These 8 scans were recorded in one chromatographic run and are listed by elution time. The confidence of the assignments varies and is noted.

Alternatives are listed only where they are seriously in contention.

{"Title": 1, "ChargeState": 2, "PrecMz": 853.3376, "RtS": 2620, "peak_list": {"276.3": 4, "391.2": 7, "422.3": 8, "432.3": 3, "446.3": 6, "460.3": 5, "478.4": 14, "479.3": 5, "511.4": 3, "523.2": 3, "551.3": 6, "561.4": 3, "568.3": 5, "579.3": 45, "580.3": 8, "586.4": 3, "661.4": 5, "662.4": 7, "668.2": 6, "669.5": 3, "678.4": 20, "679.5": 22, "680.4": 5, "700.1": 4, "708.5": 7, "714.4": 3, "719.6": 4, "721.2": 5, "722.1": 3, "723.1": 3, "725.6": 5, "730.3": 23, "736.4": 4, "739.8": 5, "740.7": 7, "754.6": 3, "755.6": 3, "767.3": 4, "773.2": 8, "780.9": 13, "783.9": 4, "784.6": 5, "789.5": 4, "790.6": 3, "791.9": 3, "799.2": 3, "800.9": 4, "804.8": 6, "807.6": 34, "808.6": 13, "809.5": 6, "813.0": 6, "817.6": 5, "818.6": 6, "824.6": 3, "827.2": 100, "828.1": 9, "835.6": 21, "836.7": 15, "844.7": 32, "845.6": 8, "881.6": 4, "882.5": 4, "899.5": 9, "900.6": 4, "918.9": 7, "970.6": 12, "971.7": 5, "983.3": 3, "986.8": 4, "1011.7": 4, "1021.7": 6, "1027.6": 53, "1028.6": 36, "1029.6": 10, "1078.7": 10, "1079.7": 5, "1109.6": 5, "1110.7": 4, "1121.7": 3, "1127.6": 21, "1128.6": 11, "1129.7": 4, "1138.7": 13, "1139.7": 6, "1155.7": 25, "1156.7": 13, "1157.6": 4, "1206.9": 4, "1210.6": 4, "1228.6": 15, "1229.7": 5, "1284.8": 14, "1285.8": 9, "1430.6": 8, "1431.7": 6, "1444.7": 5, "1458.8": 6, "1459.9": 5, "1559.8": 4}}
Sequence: C[Carbamidomethyl]SC[Propionamide]EQGYEVTSDEK, 0.90
Elemental formula: C67H104N18O30S2
Bond coverage: 11 of 13
Protein: Latent-transforming growth factor beta-binding protein 2 (LTBP2, Q14767)
Fragment ions: 276.3: y2 | 478.4: y4 | 579.3: y5 | 678.4: y6 | 807.6: y7 | 970.6: y8 | 1027.6: y9 | 1155.7: y10 | 1284.8: y11 | 1458.8: y12 | 730.3: y12 2+ | 422.3: b3 | 551.3: b4 | 679.5: b5 | 736.4: b6 | 899.5: b7 | 1127.6: b9 | 1228.6: b10 | 1430.6: b12 | 1559.8: b13 | 460.3: y4-H2O | 561.4: y5-H2O | 789.5: y7-H2O | 1138.7: y10-NH3 | 662.4: b5-NH3 | 881.6: b7-H2O | 882.5: b7-NH3 | 1109.6: b9-H2O | 1210.6: b10-H2O | 708.5: a6 | 844.7: parent-H2O 2+ | 479.3: y4 iso1 | 580.3: y5 iso1 | 680.4: b5 iso1 | 808.6: y7 iso1 | 900.6: b7 iso1 | 971.7: y8 iso1 | 1028.6: y9 iso1 | 1110.7: b9-H2O iso1 | 1128.6: b9 iso1 | 1139.7: y10-NH3 iso1 | 1156.7: y10 iso1 | 1229.7: b10 iso1 | 1285.8: y11 iso1 | 1431.7: b12 iso1 | 1459.9: y12 iso1

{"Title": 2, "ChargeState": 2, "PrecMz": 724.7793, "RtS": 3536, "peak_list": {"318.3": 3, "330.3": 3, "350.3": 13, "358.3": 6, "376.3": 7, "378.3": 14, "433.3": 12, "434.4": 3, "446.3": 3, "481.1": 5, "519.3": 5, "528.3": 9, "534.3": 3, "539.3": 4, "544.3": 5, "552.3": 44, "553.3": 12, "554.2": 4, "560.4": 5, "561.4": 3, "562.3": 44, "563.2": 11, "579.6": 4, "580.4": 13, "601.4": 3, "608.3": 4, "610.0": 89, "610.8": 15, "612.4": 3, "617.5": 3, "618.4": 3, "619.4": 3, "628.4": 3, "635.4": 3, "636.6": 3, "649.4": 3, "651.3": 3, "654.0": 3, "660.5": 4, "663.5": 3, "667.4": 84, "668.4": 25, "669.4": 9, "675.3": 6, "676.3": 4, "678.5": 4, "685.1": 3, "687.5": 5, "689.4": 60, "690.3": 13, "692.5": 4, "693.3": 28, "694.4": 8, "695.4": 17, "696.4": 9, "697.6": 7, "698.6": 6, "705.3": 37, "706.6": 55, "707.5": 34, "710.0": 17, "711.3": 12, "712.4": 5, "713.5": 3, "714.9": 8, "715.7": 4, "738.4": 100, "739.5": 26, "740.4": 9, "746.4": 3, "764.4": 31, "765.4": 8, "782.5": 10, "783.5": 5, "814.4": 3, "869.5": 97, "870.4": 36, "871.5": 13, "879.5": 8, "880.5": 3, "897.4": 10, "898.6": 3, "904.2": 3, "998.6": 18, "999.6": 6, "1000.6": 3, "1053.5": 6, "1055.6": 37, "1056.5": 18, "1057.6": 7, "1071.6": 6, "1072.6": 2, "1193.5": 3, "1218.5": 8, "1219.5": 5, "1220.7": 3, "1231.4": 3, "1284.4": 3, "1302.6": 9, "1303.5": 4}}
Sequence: ETYGEMADC[Propionamide]C[Carbamidomethyl]AK, 0.90
Elemental formula: C57H89N15O23S3
Bond coverage: 9 of 11
Protein: Albumin (ALB, P02768)
Fragment ions: 378.3: y3 | 552.3: y4 | 667.4: y5 | 738.4: y6 | 869.5: y7 | 998.6: y8 | 1055.6: y9 | 528.3: y9 2+ | 1218.5: y10 | 610.0: y10 2+ | 580.4: b5 | 711.3: b6 | 782.5: b7 | 897.4: b8 | 1071.6: b9 | 1302.6: b11 | 649.4: y5-H2O | 376.3: b3-H2O | 433.3: b4-H2O | 562.3: b5-H2O | 693.3: b6-H2O | 764.4: b7-H2O | 879.5: b8-H2O | 1053.5: b9-H2O | 434.4: b4-H2O iso1 | 553.3: y4 iso1 | 563.2: b5-H2O iso1 | 668.4: y5 iso1 | 694.4: b6-H2O iso1 | 712.4: b6 iso1 | 739.5: y6 iso1 | 765.4: b7-H2O iso1 | 783.5: b7 iso1 | 870.4: y7 iso1 | 880.5: b8-H2O iso1 | 898.6: b8 iso1 | 999.6: y8 iso1 | 1056.5: y9 iso1 | 1072.6: b9 iso1 | 1219.5: y10 iso1 | 1303.5: b11 iso1

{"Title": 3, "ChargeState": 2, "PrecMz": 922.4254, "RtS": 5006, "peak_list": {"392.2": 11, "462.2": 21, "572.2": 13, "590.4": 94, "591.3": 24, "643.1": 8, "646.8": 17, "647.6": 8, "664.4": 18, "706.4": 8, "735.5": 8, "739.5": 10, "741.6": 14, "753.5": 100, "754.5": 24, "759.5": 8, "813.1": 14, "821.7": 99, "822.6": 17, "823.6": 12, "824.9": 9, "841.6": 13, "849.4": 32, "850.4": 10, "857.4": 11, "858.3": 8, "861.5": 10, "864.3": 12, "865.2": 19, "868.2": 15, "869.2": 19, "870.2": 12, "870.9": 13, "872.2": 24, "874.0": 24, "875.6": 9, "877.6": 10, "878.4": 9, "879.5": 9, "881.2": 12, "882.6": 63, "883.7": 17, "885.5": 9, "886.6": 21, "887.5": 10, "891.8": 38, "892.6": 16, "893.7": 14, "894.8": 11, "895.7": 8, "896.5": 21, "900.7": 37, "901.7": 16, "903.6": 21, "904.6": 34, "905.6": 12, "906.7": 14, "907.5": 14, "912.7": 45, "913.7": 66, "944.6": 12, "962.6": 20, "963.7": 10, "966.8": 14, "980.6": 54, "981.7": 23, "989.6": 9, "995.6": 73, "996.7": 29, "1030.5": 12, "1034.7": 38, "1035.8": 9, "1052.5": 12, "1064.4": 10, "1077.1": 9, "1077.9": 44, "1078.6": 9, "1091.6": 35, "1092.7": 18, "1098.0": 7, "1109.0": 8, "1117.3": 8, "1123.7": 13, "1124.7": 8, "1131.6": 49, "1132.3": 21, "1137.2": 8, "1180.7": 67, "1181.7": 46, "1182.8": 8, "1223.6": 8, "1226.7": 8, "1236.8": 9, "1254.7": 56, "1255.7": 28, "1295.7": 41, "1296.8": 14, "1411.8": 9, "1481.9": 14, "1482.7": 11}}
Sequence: TTC[Carbamidomethyl]WDGKLEYPTC[Propionamide]AK, 0.70
Fragment ions: 392.2: y3 | 590.4: y5 | 753.5: y6 | 882.6: y7 | 995.6: y8 | 1123.7: y9 | 1180.7: y10 | 1295.7: y11 | 1481.9: y12 | 741.6: y12 2+ | 821.7: y13 2+ | 872.2: y14 2+ | 664.4: b5 | 849.4: b7 | 962.6: b8 | 1091.6: b9 | 1254.7: b10 | 913.7: parent-H2O 2+ | 591.3: y5 iso1 | 754.5: y6 iso1 | 850.4: b7 iso1 | 883.7: y7 iso1 | 963.7: b8 iso1 | 996.7: y8 iso1 | 1092.7: b9 iso1 | 1124.7: y9 iso1 | 1181.7: y10 iso1 | 1255.7: b10 iso1 | 1296.8: y11 iso1 | 1482.7: y12 iso1

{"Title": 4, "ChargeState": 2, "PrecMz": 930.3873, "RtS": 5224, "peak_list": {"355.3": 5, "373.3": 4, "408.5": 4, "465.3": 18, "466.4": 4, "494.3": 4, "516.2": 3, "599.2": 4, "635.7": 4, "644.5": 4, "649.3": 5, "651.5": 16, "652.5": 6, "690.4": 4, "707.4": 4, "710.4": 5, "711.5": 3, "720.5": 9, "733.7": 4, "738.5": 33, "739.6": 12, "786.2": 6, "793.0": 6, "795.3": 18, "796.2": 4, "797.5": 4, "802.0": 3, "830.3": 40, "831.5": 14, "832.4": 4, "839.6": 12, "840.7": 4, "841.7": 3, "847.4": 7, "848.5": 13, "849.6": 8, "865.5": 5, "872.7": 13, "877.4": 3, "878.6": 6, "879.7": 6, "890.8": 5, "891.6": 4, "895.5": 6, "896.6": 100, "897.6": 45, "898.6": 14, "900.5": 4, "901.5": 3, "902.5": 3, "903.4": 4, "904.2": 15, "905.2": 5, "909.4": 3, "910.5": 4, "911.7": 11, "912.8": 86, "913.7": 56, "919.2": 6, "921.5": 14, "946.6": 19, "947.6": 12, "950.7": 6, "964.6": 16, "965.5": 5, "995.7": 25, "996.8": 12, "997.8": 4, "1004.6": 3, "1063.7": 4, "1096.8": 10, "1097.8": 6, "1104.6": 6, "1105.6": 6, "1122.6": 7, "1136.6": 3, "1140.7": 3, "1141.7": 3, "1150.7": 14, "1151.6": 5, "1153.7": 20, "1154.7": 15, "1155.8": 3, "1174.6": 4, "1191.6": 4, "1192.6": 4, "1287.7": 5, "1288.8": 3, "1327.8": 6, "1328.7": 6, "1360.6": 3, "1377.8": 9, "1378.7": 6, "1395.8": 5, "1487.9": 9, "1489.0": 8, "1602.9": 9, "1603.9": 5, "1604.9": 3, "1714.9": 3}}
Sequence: QEDC[Carbamidomethyl]C[Propionamide]GTVGTSWGFNK, 0.90
Elemental formula: C77H114N22O28S2
Bond coverage: 12 of 15
Protein: Latent-transforming growth factor beta-binding protein 1 (LTBP1, Q14766)
Fragment ions: 408.5: y3 | 465.3: y4 | 651.5: y5 | 738.5: y6 | 839.6: y7 | 896.6: y8 | 995.7: y9 | 1096.8: y10 | 1153.7: y11 | 1327.8: y12 | 1487.9: y13 | 1602.9: y14 | 802.0: y14 2+ | 373.3: b3 | 707.4: b5 | 865.5: b7 | 964.6: b8 | 1122.6: b10 | 1395.8: b12 | 720.5: y6-H2O | 878.6: y8-H2O | 1136.6: y11-NH3 | 1714.9: y15-NH3 | 355.3: b3-H2O | 690.4: b5-NH3 | 847.4: b7-H2O | 848.5: b7-NH3 | 946.6: b8-H2O | 1104.6: b10-H2O | 1191.6: b11-H2O | 921.5: parent-H2O 2+ | 466.4: y4 iso1 | 652.5: y5 iso1 | 739.6: y6 iso1 | 840.7: y7 iso1 | 849.6: b7-NH3 iso1 | 897.6: y8 iso1 | 947.6: b8-H2O iso1 | 965.5: b8 iso1 | 996.8: y9 iso1 | 1097.8: y10 iso1 | 1154.7: y11 iso1 | 1489.0: y13 iso1 | 1603.9: y14 iso1

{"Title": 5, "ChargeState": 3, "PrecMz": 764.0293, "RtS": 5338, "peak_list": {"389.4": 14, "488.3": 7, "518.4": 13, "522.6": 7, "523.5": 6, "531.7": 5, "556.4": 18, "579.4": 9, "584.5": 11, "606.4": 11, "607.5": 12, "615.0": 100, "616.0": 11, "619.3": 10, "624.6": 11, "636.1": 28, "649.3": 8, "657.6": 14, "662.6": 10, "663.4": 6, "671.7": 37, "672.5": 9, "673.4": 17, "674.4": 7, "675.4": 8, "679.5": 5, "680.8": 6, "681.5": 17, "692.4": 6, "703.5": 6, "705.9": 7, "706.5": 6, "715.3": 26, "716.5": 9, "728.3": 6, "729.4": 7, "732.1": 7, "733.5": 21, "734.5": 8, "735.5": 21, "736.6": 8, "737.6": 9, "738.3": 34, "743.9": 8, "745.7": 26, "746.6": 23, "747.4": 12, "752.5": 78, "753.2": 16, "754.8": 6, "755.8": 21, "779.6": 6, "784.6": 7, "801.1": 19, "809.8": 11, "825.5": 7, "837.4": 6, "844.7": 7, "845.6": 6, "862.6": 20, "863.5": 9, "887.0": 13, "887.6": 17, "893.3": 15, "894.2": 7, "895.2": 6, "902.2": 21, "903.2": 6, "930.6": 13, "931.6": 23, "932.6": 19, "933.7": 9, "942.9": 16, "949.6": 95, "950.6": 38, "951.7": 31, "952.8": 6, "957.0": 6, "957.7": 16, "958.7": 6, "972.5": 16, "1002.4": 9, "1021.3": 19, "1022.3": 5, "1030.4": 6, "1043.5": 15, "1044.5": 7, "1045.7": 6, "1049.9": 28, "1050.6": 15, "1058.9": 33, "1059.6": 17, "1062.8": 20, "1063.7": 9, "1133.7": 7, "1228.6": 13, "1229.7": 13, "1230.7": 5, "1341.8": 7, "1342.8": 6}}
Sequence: GC[Propionamide]QQGQGAEINAISENTETLR, 0.70
Fragment ions: 389.4: y3 | 518.4: y4 | 619.3: y5 | 733.5: y6 | 862.6: y7 | 949.6: y8 | 1062.8: y9 | 1133.7: y10 | 624.6: y11 2+ | 745.7: y13 2+ | 809.8: y15 2+ | 902.2: y17 2+ | 488.3: b4 | 673.4: b6 | 930.6: b9 | 1043.5: b10 | 579.4: b11 2+ | 1228.6: b12 | 615.0: b12 2+ | 1341.8: b13 | 671.7: b13 2+ | 779.6: b15 2+ | 887.0: b17 2+ | 1002.4: b19 2+ | 1058.9: b20 2+ | 674.4: b6 iso1 | 734.5: y6 iso1 | 863.5: y7 iso1 | 950.6: y8 iso1 | 1063.7: y9 iso1

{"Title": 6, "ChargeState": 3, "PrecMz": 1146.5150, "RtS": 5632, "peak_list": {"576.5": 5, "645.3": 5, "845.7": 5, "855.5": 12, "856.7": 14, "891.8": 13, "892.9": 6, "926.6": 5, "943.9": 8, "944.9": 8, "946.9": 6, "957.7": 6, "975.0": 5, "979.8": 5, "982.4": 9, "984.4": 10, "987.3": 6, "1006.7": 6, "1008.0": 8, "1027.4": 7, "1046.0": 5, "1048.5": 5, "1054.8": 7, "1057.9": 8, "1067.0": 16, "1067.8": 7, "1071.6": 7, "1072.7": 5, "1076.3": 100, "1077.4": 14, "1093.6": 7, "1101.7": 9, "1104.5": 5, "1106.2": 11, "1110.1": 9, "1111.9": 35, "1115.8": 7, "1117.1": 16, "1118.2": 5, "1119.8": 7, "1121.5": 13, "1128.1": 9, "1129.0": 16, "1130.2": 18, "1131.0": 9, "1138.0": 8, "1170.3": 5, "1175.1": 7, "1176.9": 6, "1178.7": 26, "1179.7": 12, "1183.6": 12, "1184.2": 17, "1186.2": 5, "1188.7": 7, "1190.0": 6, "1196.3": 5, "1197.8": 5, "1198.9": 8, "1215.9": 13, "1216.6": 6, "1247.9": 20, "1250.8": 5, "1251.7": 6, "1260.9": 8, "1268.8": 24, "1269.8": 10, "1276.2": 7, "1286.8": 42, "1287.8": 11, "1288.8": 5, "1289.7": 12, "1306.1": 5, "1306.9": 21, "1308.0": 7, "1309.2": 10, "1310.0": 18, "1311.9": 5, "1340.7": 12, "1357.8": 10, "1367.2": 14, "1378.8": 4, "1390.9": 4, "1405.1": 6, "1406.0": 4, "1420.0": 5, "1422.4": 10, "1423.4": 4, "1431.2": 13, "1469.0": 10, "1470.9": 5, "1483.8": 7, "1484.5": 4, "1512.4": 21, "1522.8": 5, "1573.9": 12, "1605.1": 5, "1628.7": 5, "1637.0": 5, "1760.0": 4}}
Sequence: EEGVSQQGQGAGSAPSGSGSSWVQGDDPSMSLTQK picked at isotope +1, 0.80
Fragment ions: 576.5: y5 | 891.8: y8 | 1006.7: y9 | 1178.7: y11 | 1306.9: y12 | 984.4: y19 2+ | 1076.3: y21 2+ | 1111.9: y22 2+ | 1183.6: y24 2+ | 1247.9: y26 2+ | 1311.9: y27 2+ | 943.9: b9 | 1071.6: b11 | 1215.9: b13 | 1286.8: b14 | 1470.9: b16 | 1130.2: b24 2+ | 1431.2: b30 2+ | 1289.7: y12-NH3 | 1573.9: y14-H2O | 1054.8: b11-NH3 | 1197.8: b13-H2O | 1268.8: b14-H2O | 1422.4: b30-H2O 2+ | 892.9: y8 iso1 | 1072.7: b11 iso1 | 1179.7: y11 iso1 | 1287.8: b14 iso1 | 1308.0: y12 iso1

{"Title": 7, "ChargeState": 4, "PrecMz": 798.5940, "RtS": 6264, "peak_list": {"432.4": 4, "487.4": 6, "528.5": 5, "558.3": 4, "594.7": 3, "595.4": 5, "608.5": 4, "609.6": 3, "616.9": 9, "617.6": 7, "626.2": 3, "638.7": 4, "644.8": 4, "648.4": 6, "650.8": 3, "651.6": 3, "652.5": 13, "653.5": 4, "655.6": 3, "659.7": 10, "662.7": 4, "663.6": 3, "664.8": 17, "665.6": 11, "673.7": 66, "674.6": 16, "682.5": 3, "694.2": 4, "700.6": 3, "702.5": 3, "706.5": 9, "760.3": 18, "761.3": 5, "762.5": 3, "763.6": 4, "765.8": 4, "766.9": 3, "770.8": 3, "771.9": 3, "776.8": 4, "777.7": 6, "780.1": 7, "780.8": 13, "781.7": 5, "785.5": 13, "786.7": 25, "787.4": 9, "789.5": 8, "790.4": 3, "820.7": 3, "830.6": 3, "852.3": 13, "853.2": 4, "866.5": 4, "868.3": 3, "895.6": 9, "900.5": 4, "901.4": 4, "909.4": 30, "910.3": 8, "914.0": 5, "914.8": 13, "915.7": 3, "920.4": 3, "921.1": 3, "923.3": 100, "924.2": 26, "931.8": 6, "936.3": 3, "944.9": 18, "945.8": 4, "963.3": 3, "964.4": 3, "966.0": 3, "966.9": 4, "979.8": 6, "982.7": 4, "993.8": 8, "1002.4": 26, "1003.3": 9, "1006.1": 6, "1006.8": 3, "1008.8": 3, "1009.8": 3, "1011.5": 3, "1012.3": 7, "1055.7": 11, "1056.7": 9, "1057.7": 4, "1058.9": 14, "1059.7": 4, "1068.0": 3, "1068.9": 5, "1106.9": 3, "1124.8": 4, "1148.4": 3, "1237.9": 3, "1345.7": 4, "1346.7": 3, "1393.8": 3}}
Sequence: SFC[Carbamidomethyl]GAHAVC[Carbamidomethyl]QNLPGSFQC[Carbamidomethyl]LC[Carbamidomethyl]DQGYEGAR picked at isotope +2, 0.80
Fragment ions: 432.4: y4 | 595.4: y5 | 652.5: y6 | 895.6: y8 | 1055.7: y9 | 923.3: y16 2+ | 830.6: b8 | 616.9: b11 2+ | 1345.7: b12 | 673.7: b12 2+ | 653.5: y6 iso1 | 1056.7: y9 iso1 | 1346.7: b12 iso1

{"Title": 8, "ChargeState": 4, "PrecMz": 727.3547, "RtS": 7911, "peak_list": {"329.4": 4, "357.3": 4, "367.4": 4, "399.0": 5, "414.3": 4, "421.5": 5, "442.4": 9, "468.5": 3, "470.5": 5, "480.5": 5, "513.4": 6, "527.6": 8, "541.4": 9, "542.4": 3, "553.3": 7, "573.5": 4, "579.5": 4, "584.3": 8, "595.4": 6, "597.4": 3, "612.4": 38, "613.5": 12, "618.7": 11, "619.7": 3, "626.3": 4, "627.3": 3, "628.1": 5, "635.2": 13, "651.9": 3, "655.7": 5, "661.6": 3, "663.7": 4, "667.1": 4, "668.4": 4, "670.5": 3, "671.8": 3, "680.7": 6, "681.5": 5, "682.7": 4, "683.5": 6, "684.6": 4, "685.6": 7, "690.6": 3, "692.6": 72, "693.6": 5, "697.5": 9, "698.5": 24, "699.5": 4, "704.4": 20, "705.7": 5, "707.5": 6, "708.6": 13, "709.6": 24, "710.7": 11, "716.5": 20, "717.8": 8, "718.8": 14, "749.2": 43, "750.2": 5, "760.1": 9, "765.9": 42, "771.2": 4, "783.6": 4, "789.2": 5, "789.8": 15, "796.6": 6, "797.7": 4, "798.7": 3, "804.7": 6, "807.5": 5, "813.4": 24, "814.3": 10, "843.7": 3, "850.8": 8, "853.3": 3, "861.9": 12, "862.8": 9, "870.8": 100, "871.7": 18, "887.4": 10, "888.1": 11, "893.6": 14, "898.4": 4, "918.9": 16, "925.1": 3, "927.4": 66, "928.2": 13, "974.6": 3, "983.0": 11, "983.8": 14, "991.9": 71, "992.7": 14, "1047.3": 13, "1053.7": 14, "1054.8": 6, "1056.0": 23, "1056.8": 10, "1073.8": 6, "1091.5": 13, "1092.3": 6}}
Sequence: VEQIAAIAQELN[Deamidated]ELDYYDSHNVNTR, 0.80 / VEQIAAIAQELNELDYYDSHN[Deamidated]VNTR, 0.05 / VEQIAAIAQELNELDYYDSHNVN[Deamidated]TR, 0.05
The fragments leave the site open.
Protein: Alpha-actinin-4 (ACTN4, O43707)
Fragment ions (first sequence): 692.6: y11 2+ | 749.2: y12 2+ | 870.8: y14 2+ | 927.4: y15 2+ | 991.9: y16 2+ | 1056.0: y17 2+ | 704.4: y17 3+ | 1091.5: y18 2+ | 765.9: y19 3+ | 850.8: y22 3+ | 893.6: y23 3+ | 357.3: b3 | 541.4: b5 | 612.4: b6 | 1053.7: b10 | 813.4: y13 2+ or y21 3+ | 983.0: b17 2+ or y16-H2O 2+ | 542.4: b5 iso1 | 613.5: b6 iso1 | 1054.8: b10 iso1

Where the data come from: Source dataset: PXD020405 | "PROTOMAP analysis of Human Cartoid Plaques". Taxonomy: Homo sapiens. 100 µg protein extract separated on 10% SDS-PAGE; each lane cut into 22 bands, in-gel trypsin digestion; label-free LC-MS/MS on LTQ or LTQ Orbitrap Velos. Sample details: material: carotid atherosclerotic plaque tissue; clinical group: carotid atherosclerosis; method: SDS-PAGE in-gel tryptic digest, label-free LC-MS/MS; fraction: gel band 2. The sample was digested using trypsin. Spectra were acquired by CID fragmentation. Fragment tolerance: 0.5 m/z.